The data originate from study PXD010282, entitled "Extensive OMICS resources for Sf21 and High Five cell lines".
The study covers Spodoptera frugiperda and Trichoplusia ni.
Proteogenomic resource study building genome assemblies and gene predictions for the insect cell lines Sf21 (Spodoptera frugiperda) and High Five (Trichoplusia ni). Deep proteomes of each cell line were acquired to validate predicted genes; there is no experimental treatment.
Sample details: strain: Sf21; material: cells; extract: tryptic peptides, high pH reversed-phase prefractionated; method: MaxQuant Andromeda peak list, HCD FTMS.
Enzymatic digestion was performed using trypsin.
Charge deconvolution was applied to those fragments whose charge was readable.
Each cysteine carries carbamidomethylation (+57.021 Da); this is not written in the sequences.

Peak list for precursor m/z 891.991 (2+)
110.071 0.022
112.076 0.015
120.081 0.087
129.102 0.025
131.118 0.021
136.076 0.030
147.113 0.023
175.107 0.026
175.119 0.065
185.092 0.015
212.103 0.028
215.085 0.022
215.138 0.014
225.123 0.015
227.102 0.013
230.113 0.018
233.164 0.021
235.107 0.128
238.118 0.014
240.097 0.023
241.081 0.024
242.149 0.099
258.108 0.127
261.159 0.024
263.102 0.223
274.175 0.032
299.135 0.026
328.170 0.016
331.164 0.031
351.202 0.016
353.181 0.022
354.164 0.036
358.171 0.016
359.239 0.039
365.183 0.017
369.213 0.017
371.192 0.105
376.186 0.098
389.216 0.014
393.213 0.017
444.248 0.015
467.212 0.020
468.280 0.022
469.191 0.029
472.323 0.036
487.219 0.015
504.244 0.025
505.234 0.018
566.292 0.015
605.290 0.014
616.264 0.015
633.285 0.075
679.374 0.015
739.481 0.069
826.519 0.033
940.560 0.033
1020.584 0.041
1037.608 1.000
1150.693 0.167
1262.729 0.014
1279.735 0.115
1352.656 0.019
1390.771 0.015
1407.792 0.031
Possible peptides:
- DFLQELPNSPAVIALR [0.99]
Modified residues: none
Share of listed intensity explained: 82%
Bond coverage: 11 of 15
From protein: Cytosolic Fe-S cluster assembly factor NUBP1 homolog (LOC118272910, A0A2H1V348)
Position in protein: 287-302
Order not shown by the fragments: D1-F2, P10-V12, A14-L15
What each peak is: 1037.61 [y10], 263.10 [b2], 1150.69 [y11], 235.11 [a2], 258.11 [QE internal], 1279.74 [y12], 371.19 [LQE internal], 242.15 [LQ internal], 376.19 [b3], 120.08 [F immonium], 633.29 [b5], 739.48 [y7], 175.12 [y1], 1020.58 [y10-NH3], 359.24 [y3], 472.32 [y4], 940.56 [y9], 826.52 [y8], 1407.79 [y13], 212.10 [PN internal], 299.14 [PNS internal], 504.24 [b4], 261.16 [FL internal], 240.10 [QE-H2O internal], 353.18 [LQE-H2O internal], 233.16 [FL-CO internal], 230.11 [QE-CO internal], 1390.77 [y13-NH3], 616.26 [b5-NH3], 487.22 [b4-NH3], 185.09 [SP internal], 566.29 [PNSPAV internal], 389.22 [FLQ internal], 605.29 [a5]